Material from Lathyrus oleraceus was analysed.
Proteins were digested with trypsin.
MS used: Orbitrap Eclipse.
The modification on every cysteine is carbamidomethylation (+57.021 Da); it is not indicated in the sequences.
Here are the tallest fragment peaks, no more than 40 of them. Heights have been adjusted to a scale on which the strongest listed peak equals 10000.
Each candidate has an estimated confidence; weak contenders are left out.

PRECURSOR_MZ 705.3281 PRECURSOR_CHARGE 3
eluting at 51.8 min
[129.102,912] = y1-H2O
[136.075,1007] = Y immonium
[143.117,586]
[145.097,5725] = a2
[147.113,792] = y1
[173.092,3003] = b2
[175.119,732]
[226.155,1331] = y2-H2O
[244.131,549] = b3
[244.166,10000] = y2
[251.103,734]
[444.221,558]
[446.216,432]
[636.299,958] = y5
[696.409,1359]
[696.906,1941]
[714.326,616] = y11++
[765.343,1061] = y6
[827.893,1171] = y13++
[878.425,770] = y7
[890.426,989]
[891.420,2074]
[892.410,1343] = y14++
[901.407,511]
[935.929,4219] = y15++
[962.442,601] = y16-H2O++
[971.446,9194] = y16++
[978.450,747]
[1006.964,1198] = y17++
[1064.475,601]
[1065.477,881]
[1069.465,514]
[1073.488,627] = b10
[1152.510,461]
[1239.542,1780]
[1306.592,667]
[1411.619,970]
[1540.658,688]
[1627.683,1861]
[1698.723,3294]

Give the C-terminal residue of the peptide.
That is lysine (K).

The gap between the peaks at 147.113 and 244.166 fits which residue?
The gap comes to 97.053. The residue that fits is proline (P), residue mass 97.053.

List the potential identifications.
TAASENIDRDYLEYNDPK (0.99)

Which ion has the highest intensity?
Identity of m/z 244.166: y2 - the last 2 residues (PK), charge 1+.